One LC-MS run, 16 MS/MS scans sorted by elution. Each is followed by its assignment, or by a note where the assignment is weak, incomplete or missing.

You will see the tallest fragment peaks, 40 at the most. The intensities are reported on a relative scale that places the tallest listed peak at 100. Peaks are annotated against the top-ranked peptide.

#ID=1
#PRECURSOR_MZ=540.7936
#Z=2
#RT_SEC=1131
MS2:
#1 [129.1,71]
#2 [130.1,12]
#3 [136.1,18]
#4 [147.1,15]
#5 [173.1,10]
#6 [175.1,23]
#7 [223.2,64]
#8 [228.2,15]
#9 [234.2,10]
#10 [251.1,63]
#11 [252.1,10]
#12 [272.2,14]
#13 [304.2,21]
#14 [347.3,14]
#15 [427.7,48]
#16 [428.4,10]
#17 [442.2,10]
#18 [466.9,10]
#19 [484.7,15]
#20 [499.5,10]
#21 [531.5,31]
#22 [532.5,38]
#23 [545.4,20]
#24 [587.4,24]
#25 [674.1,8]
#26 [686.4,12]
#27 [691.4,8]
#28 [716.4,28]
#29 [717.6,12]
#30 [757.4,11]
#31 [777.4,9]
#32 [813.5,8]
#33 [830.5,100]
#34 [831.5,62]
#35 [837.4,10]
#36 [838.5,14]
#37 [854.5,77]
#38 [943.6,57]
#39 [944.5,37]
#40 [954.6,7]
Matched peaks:
175.1  y1
304.2  y2
716.4  y6
830.5  y7
943.6  y8
251.1  b2
777.4  b7
813.5  y7-NH3
234.2  b2-NH3
347.3  b3-H2O
223.2  a2
531.5  parent-H2O^2
717.6  y6 M+1
831.5  y7 M+1
944.5  y8 M+1
Candidate peptides: {"HLNGLLEER": "high, 90%"}
Cleavages seen: 5 of 8; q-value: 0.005; Species: Mus musculus; Residues whose order the peaks leave open: G4-E7

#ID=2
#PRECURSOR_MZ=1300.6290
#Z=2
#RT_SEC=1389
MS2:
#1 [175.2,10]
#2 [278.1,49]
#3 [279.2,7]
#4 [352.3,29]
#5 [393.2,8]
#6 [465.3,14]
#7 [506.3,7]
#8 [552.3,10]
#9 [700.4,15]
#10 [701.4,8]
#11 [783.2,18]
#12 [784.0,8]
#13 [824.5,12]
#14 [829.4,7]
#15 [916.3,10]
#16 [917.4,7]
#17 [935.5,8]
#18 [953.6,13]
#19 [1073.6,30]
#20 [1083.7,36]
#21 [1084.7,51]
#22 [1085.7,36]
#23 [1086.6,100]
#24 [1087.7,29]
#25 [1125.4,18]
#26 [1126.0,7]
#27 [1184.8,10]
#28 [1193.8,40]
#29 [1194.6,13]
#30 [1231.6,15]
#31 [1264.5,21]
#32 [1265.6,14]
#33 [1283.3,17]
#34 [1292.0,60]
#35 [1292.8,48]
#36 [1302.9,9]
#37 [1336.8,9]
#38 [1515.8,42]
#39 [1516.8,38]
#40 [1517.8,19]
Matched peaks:
175.2  y1
278.1  y2
393.2  y3
506.3  y4
700.4  y6
829.4  y7
916.3  y8
1264.5  y11
1125.4  y21^2
1193.8  y22^2
352.3  b3
465.3  b4
552.3  b5
824.5  b8
953.6  b9
1336.8  b13
1184.8  y22-H2O^2
935.5  b9-H2O
1292.0  parent-H2O^2
701.4  y6 M+1
917.4  y8 M+1
1265.6  y11 M+1
Candidate peptides: {"LTHLSSGKEIGNVGYQSEGHLDCR": "very high, 99%"}
Cleavages seen: 14 of 23; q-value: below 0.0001; Species: Mus musculus; Residues whose order the peaks leave open: L1-T2, S6-K8, I10-V13, G14-Q16, G19-H20

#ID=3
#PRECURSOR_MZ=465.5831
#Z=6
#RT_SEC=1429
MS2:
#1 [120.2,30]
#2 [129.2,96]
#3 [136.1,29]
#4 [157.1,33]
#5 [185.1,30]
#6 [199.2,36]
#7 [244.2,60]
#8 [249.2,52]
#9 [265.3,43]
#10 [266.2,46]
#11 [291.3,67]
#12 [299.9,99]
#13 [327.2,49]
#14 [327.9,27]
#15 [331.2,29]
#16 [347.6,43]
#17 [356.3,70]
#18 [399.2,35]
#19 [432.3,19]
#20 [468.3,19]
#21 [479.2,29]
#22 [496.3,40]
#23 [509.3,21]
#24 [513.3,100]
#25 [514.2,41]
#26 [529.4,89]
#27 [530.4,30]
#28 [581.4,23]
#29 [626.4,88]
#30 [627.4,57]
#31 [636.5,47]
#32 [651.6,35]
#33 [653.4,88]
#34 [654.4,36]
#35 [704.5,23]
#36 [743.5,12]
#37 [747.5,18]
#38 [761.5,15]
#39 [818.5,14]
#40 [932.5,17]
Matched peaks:
244.2  y2
331.2  y3
432.3  y4
529.4  y5
265.3  y5^2
932.5  y9
636.5  y12^2
399.2  b3
626.4  b5
129.2  y1-H2O
513.3  b4 or y14^3
818.5  y15^2 or b7-H2O
120.2  imm. F
530.4  y5 M+1
Candidate peptides: {"FNHNLLPSETVHKPELSSKTPTSPK": "high, 90%"}
Cleavages seen: 8 of 24; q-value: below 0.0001; Species: Mus musculus; Residues whose order the peaks leave open: F1-H3, N4-L5, L6-K13, P14-L16, S17-T20, P24-K25

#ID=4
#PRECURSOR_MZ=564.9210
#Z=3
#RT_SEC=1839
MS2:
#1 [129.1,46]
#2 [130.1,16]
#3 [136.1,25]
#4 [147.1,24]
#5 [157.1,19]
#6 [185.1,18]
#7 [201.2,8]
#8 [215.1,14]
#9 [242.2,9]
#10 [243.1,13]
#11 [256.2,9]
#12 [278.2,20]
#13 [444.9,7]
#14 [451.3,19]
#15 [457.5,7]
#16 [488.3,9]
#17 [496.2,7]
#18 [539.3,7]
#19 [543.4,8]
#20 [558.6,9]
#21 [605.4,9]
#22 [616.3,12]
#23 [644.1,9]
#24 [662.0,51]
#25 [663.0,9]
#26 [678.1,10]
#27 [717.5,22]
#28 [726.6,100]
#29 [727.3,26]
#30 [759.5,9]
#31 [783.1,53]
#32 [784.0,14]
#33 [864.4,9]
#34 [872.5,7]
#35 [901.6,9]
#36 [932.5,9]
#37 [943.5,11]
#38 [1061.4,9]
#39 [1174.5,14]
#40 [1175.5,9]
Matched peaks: no assignments
Candidate peptides: unidentified

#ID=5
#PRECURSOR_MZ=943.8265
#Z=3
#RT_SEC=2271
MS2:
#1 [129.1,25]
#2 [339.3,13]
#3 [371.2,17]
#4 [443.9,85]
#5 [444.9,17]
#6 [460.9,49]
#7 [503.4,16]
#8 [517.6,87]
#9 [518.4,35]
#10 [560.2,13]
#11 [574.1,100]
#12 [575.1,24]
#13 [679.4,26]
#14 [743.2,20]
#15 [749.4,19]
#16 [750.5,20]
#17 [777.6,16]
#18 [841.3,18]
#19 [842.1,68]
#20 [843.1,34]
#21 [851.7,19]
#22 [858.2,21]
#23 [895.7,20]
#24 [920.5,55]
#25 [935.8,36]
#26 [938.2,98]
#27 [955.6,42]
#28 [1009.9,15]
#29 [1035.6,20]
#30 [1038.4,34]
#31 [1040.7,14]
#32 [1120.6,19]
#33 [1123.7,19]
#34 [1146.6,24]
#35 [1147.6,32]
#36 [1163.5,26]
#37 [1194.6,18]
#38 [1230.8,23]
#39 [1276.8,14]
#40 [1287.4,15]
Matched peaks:
920.5  y8
460.9  y8^2
1035.6  y9
1163.5  y10
1276.8  y11
1009.9  y17^2
1038.4  y18^2
1194.6  y21^2
858.2  y23^3
371.2  b3
777.6  b14^2
955.6  b17^2
1146.6  y10-NH3
938.2  parent-H2O^3
Candidate peptides: {"KEIAAELGEKNQELIQDPFGHHVAR": "high, 90%"}
Cleavages seen: 9 of 24; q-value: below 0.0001; Species: Mus musculus; Residues whose order the peaks leave open: K1-E2, A5-L7, E9-L14, P18-R25

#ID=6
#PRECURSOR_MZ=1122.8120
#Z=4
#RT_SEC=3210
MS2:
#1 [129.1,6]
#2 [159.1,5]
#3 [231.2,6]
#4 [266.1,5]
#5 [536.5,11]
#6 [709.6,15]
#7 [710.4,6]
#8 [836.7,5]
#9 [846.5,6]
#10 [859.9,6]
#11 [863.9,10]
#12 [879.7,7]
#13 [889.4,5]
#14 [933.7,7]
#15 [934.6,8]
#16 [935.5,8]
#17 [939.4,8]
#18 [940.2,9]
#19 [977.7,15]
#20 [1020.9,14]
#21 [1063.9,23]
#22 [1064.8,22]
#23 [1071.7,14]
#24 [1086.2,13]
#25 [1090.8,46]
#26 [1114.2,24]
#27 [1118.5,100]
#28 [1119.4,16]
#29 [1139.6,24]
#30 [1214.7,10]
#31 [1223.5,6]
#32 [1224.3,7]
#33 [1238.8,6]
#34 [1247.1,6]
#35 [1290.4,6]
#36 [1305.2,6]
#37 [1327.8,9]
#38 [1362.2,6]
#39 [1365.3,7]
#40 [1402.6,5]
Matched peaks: no assignments
Candidate peptides: none found

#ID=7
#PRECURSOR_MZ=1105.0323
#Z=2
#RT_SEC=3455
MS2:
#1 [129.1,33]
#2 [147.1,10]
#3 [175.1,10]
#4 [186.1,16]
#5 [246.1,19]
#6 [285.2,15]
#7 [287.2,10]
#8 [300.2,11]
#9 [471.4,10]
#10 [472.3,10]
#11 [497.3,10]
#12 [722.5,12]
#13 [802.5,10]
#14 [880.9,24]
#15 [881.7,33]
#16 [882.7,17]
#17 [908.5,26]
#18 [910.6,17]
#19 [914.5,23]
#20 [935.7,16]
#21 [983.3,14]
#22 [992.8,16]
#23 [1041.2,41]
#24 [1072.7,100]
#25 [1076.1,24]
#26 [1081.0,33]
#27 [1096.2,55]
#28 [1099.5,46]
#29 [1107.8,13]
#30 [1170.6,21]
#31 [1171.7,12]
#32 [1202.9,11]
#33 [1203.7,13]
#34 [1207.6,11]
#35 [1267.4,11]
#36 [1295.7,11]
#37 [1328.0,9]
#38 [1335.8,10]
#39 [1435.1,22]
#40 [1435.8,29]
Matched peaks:
147.1  y1
246.1  y2
722.5  y6
908.5  y8
1207.6  y11
1335.8  y12
129.1  y1-H2O
300.2  b3-H2O
1072.7  b11-NH3
1170.6  b12-H2O
1096.2  parent-H2O^2
1171.7  b12-H2O M+1
Candidate peptides: {"ESTEAGALDKSVLGEMETDVK": "high, 90%"}
Cleavages seen: 6 of 20; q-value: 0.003; Species: Mus musculus; Residues whose order the peaks leave open: E1-D9, S11-L13, G14-E15, M16-D19

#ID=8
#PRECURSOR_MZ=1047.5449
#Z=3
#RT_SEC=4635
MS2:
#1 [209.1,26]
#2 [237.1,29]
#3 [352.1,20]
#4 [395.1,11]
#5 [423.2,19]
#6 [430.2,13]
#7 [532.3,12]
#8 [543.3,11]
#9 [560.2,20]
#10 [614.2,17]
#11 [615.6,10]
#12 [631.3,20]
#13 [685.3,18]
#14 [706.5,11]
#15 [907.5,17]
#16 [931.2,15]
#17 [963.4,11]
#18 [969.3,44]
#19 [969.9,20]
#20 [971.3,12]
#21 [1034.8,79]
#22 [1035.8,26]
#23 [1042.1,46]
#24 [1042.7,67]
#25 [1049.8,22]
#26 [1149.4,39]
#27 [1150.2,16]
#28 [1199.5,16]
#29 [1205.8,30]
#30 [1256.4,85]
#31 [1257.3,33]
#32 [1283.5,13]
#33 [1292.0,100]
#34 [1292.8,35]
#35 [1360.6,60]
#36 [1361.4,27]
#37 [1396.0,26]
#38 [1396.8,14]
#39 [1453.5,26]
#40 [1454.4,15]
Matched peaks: no assignments
Candidate peptides: unassigned

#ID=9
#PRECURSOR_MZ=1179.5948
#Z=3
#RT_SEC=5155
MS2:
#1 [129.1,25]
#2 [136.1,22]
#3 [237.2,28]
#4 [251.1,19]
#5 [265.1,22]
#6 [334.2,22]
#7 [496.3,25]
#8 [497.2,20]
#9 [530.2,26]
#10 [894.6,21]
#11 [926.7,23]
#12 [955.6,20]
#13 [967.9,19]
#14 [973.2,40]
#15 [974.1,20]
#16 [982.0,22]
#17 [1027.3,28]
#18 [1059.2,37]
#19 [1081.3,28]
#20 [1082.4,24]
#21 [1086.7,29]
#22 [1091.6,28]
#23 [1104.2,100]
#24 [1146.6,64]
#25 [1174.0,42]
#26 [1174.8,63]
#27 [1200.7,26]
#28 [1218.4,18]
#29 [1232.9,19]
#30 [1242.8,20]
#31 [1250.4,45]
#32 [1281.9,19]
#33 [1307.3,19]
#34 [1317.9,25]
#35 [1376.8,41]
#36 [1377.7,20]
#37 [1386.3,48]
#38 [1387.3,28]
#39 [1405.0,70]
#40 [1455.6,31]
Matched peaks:
496.3  y4
1376.8  y11
1405.0  y23^2
1455.6  y24^2
1091.6  y27^3
265.1  b2
973.2  b16^2
1081.3  b18^2
129.1  y1-H2O
334.2  b3-H2O
237.2  a2
136.1  imm. Y
1377.7  y11 M+1
Candidate peptides: {"TYSYLTPDLWKETVFTKSPYQEFTDHLVK": "low, 60%"}

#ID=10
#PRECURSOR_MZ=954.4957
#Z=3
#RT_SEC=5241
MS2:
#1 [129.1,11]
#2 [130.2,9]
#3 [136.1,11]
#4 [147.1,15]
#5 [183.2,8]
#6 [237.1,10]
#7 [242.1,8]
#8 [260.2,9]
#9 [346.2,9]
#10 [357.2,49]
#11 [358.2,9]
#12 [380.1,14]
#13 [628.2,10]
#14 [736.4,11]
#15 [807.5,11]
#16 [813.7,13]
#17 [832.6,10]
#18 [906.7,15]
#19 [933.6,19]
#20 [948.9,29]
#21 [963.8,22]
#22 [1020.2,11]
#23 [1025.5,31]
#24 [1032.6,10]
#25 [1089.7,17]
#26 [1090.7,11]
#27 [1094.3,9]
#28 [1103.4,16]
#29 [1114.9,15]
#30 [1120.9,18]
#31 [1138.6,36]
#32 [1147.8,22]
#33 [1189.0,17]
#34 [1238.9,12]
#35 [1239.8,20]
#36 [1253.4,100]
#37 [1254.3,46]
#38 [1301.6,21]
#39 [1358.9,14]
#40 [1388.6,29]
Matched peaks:
147.1  y1
260.2  y2
357.2  y3
736.4  y6
1103.4  y19^2
813.7  b15^2
906.7  b16^2
963.8  b17^2
1020.2  b18^2
1189.0  b21^2
1253.4  b22^2
1301.6  b23^2
129.1  y1-H2O
242.1  y2-H2O
1032.6  y9-H2O
1094.3  y19-H2O^2
136.1  imm. Y
358.2  y3 M+1
Candidate peptides: {"AARDNEVRELVTGTLWNLSSYEPLK": "high, 90%"}
Cleavages seen: 10 of 24; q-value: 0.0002; Species: Mus musculus; Residues whose order the peaks leave open: A1-E6, V7-L15, S20-Y21

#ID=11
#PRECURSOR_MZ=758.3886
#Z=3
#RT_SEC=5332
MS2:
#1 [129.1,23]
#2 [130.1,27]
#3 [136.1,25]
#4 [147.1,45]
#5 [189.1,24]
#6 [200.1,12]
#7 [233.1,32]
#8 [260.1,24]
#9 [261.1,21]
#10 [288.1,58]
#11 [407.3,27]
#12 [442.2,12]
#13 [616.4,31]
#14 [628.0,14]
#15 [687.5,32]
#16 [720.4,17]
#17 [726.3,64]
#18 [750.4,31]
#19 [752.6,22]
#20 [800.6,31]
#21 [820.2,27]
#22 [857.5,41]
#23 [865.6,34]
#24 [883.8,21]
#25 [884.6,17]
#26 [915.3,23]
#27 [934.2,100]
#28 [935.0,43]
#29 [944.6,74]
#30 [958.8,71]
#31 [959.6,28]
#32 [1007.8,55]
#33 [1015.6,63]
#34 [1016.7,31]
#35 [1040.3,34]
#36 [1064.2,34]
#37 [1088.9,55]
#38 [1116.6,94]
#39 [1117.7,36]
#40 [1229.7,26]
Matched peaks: no assignments
Candidate peptides: no peptide assigned

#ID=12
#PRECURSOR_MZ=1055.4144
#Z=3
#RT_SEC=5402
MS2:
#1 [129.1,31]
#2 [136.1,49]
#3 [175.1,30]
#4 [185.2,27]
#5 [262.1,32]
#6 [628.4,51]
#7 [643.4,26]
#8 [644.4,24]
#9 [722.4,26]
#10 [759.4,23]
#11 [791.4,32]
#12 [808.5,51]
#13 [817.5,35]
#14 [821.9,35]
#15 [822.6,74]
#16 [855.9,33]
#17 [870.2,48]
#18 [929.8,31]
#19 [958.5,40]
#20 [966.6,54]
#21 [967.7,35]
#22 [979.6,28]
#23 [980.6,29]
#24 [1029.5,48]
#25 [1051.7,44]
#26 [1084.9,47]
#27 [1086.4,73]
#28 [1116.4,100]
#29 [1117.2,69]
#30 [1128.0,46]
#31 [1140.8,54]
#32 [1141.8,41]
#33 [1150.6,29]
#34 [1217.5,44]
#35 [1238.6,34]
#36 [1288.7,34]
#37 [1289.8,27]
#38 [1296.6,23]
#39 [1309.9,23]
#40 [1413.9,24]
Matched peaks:
175.1  y1
262.1  y2
958.5  y8
1029.5  y9
1086.4  y10
1217.5  y11
1288.7  y12
1150.6  y20^2
791.4  y21^3
136.1  imm. Y
1289.8  y12 M+1
Candidate peptides: {"MEGMDDDAEDRM(ox)SYLTAMGADYLSCDSR": "moderate, 65%", "MEGM(ox)DDDAEDRMSYLTAMGADYLSCDSR": "very low, 15%", "M(ox)EGMDDDAEDRMSYLTAMGADYLSCDSR": "very low, 5%"}
The peaks do not settle the modification site.
Species: Mus musculus

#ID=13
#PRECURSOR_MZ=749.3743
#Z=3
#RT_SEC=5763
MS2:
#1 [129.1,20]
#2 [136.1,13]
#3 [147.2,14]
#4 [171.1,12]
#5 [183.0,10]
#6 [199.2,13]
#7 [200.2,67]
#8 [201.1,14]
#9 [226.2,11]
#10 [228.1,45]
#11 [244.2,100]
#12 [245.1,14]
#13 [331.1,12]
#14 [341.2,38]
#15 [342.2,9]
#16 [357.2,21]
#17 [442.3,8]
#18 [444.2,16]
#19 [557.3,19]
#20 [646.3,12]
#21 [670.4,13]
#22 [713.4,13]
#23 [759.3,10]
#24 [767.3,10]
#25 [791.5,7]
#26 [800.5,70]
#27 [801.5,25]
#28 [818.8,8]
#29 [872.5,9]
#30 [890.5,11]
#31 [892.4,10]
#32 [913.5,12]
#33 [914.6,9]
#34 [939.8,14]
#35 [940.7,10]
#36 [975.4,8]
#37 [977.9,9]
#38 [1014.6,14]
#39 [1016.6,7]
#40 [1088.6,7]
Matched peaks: no assignments
Candidate peptides: none found

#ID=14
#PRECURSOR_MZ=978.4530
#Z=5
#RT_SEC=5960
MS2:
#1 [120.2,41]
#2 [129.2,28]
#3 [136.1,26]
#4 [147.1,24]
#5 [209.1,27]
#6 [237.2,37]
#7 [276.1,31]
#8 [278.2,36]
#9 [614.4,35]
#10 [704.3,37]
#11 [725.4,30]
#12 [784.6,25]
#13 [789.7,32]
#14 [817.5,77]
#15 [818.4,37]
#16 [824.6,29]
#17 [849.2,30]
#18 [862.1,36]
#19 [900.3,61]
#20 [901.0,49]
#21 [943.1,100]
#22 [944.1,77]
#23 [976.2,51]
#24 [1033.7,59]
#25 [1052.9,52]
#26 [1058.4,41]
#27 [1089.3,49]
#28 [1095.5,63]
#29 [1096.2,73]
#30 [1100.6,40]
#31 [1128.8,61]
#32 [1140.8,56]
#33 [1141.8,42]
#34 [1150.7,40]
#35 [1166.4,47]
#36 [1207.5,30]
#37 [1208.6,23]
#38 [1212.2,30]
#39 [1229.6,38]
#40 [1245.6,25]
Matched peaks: no assignments
Candidate peptides: no reliable match

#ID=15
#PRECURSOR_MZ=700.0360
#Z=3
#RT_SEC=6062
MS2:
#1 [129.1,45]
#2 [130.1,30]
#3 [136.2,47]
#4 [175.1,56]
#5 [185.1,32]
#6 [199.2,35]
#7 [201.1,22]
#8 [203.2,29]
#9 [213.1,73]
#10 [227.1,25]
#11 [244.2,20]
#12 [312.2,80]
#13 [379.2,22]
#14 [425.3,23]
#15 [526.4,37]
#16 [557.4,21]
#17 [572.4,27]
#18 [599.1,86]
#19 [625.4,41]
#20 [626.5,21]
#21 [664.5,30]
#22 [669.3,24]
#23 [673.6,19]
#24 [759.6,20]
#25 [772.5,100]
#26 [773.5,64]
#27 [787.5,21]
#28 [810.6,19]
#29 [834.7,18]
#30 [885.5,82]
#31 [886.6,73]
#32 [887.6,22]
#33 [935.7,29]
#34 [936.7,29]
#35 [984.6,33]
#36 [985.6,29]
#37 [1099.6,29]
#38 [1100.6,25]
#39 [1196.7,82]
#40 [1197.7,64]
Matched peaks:
201.1  y3^2
625.4  y5
425.3  y7^2
227.1  b2
129.1  y1-H2O
199.2  a2
312.2  a3
379.2  b4-H2O or y10-H2O^3
936.7  y8 or y17^2
626.5  y5 M+1
Candidate peptides: {"(ac)-SPLGTHTPICLSSHPQPRK": "low, 45%"}

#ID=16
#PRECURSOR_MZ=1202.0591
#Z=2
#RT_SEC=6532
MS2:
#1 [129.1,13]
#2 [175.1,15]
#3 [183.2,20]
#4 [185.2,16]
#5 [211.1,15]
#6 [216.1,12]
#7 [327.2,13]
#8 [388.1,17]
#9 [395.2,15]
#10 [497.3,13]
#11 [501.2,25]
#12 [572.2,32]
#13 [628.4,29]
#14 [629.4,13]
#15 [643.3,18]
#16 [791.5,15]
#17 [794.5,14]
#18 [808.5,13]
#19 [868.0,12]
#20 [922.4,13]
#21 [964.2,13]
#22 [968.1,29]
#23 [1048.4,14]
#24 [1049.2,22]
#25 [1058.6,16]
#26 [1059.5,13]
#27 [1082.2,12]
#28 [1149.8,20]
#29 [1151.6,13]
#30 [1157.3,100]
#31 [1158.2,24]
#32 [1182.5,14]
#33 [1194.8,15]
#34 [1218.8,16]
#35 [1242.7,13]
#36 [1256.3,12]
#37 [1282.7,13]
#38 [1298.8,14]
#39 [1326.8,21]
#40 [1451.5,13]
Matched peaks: no assignments
Candidate peptides: not identified

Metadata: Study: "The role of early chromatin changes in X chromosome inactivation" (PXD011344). Taxonomy: Mus musculus. Sample conditions: strain: TX1072 female embryonic stem cell line or derived clone; material: embryonic stem cell nuclear extract; extract: anti-FLAG immunoprecipitation, on-bead digest. Protease for the digest: trypsin. Instrument: Orbitrap Fusion; fragmentation: HCD. Expect fragment mass errors of up to 0.5 m/z.